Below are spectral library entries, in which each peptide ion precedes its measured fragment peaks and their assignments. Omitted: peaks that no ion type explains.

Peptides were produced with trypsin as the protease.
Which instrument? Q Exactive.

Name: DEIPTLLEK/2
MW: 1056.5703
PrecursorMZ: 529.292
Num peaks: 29
129.102 30 y1-H2O+
130.087 5 y1-NH3+
147.113 11 y1+
171.113 10 internal-PT-CO
181.097 18 internal-PT-H2O
183.149 7 internal-IP-CO
187.144 5 internal-TL-CO
197.129 12 internal-TL-H2O
199.107 18 internal-PT
199.180 7 internal-LL-CO
211.144 5 internal-IP
215.139 13 internal-TL
217.082 92 a2+
227.176 7 internal-LL
243.133 8 internal-EI
245.077 100 b2+
258.144 12 y2-H2O+
276.155 10 y2+
294.181 32 internal-IPT-H2O
312.191 34 internal-IPT
350.715 7 y6++
389.239 16 y3+
425.276 14 internal-IPTL
502.325 12 y4+
554.319 11 internal-PTLLE
603.372 11 y5+
682.409 4 y6-H2O+
700.424 57 y6+
813.509 5 y7+
Assignment confidence: confident

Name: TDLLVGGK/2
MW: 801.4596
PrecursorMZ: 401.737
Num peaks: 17
129.102 34 y1-H2O+
130.086 10 y1-NH3+
147.113 22 y1+
189.087 40 a2+
201.123 22 internal-DL-CO
204.134 21 y2+
213.159 11 internal-LV
217.082 68 b2+
227.176 20 internal-LL
229.118 15 internal-DL
261.155 100 y3+
312.155 7 b3-H2O+
330.167 13 b3+
360.224 83 y4+
473.309 45 y5+
586.392 40 y6+
701.417 12 y7+
Assignment confidence: confident

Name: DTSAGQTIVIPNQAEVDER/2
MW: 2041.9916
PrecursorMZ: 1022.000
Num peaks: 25
159.076 5 internal-SA
175.119 13 y1+
212.103 7 internal-PN
215.139 5 internal-TI
217.082 6 b2+
257.125 6 internal-AGQ
286.103 12 b3-H2O+
287.135 7 y2-NH3+
304.161 60 y2+
340.161 8 internal-PNQ
344.155 5 internal-SAGQ
357.139 10 b4-H2O+
419.188 6 y3+
518.257 6 y4+
643.267 10 b7-H2O+
661.274 6 b7+
718.334 5 y6+
756.350 8 b8-H2O+
855.417 5 b9-H2O+
1040.468 6 y9-NH3+
1057.491 100 y9+
1170.575 31 y10+
1269.643 31 y11+
1382.727 10 y12+
1483.776 10 y13+
Assignment confidence: confident

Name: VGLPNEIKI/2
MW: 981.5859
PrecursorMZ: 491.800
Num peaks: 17
129.102 69 a2+
132.102 7 y1+
157.097 21 b2+
242.186 10 a3+
260.197 27 y2+
270.181 4 b3+
339.166 4 internal-NEI-H2O
341.145 100 internal-PNE
357.175 8 internal-NEI
357.214 9 y6++
373.281 8 y3+
454.229 44 internal-LPNE
582.324 9 internal-PNEIK
616.370 7 y5+
695.408 6 y6-H2O+
713.419 31 y6+
883.525 6 y8+
Assignment confidence: confident

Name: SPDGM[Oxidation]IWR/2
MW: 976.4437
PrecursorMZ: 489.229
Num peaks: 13
157.098 88 a2+
175.119 50 y1+
185.093 57 b2+
282.109 17 b3-H2O+
300.117 15 b3+
361.198 44 y2+
413.712 16 y7-CH4SO++
445.711 35 y7++
474.283 24 y3+
614.341 90 y5-CH4SO+
678.339 45 y5+
729.363 100 y6-CH4SO+
793.368 53 y6+
Assignment confidence: confident